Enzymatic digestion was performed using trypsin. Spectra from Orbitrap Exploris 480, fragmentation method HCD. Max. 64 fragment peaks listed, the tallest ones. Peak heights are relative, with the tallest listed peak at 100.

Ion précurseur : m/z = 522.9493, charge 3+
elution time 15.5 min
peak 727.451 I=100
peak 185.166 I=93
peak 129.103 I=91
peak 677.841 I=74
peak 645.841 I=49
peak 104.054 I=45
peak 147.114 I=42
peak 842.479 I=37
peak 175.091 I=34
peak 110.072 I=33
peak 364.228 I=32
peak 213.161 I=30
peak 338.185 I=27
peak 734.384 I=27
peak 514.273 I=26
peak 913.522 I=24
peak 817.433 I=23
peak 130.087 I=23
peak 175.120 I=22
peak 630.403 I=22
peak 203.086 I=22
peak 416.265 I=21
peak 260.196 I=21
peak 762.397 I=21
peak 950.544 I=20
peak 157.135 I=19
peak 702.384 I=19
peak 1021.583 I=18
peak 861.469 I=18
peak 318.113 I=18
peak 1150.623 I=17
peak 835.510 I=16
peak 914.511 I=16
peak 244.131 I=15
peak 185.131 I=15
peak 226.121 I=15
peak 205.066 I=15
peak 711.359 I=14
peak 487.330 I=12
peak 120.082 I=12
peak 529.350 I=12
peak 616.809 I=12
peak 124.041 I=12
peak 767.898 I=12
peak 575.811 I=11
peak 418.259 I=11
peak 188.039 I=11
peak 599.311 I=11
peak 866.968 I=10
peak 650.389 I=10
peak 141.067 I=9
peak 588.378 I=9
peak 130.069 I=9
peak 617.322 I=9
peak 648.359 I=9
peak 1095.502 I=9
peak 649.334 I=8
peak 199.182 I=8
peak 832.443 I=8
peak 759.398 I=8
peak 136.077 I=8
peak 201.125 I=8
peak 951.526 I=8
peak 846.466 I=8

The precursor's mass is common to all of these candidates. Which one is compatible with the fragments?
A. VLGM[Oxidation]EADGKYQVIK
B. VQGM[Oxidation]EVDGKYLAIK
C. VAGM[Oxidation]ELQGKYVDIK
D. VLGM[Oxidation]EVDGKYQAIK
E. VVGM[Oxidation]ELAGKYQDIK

A
Matching the b and y ions to the spectrum gives 14 for A, 3 for B, 4 for C, 9 for D and 3 for E.

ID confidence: firm
Fragment assignments:
104.054 → Imm-M
129.103 → y1-H2O
130.087 → y1-NH3
136.077 → Imm-Y
147.114 → y1
185.166 → a2
213.161 → b2
260.196 → y2
418.259 → y7++
487.330 → y4
575.811 → y10++
645.841 → y12-CH4SO++
649.334 → y11++
650.389 → y5
677.841 → y12++
702.384 → y13-CH4SO++
734.384 → y13++
835.510 → y7
950.544 → y8
1021.583 → y9
1150.623 → y10
Looks chimeric with: MADPTIIQR [z=2] - y1 175.120, b2 203.086, b3 318.113, y3 416.265, y4 529.350, y5 630.403, y6 727.451, y7 842.479, y8 913.522